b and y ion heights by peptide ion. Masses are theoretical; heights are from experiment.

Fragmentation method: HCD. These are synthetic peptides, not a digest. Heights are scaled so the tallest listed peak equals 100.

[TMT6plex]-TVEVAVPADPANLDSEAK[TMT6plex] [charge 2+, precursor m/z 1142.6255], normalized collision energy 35
[
331.218 = 15% "b1+",
376.276 = 15% "y1+",
430.286 = 13% "b2+",
447.313 = 16% "y2+",
559.329 = 49% "b3+",
576.355 = 5% "y3+",
658.397 = 45% "b4+",
663.387 = 33% "y4+",
728.878 = 2% "y12++",
729.434 = 100% "b5+",
778.414 = 11% "y5+",
828.503 = 60% "b6+",
891.498 = 6% "y6+",
996.593 = 2% "b8+",
1005.541 = 6% "y7+",
1076.578 = 3% "y8+",
1111.620 = 14% "b9+",
1173.631 = 67% "y9+",
1288.658 = 5% "y10+",
1359.695 = 2% "y11+",
1456.748 = 40% "y12+",
1555.817 = 4% "y13+",
1626.854 = 4% "y14+",
1725.922 = 1% "y15+"
]

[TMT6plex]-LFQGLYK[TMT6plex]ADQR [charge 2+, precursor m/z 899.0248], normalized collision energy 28
[
175.119 = 13% "y1+",
303.178 = 100% "y2+",
343.254 = 31% "b1+",
418.204 = 2% "y3+",
489.242 = 2% "y4+",
490.323 = 11% "b2+",
618.381 = 10% "b3+",
654.908 = 2% "b7++",
675.403 = 6% "b4+",
690.426 = 2% "b8++",
727.901 = 4% "y10++",
747.940 = 13% "b9++",
788.487 = 8% "b5+",
811.969 = 4% "b10++",
951.550 = 5% "b6+",
1009.563 = 5% "y6+",
1122.647 = 3% "y7+",
1179.668 = 11% "y8+",
1307.727 = 8% "y9+",
1379.845 = 2% "b8+",
1454.795 = 18% "y10+",
1494.872 = 44% "b9+",
1622.931 = 12% "b10+"
]

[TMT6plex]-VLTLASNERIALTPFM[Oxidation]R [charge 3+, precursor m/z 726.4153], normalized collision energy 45
[
175.119 = 100% "y1+",
329.239 = 99% "b1+",
442.323 = 58% "b2+",
543.370 = 86% "b3+",
566.276 = 2% "y4+",
607.359 = 23% "b9++",
656.454 = 58% "b4+",
663.901 = 10% "b10++",
699.419 = 33% "b11++",
727.492 = 48% "b5+",
755.961 = 15% "b12++",
780.407 = 1% "y6+",
806.485 = 9% "b13++",
814.524 = 18% "b6+",
851.444 = 2% "y7+",
868.462 = 5% "y15++",
928.567 = 13% "b7+",
964.528 = 3% "y8+",
1057.609 = 12% "b8+",
1213.710 = 3% "b9+"
]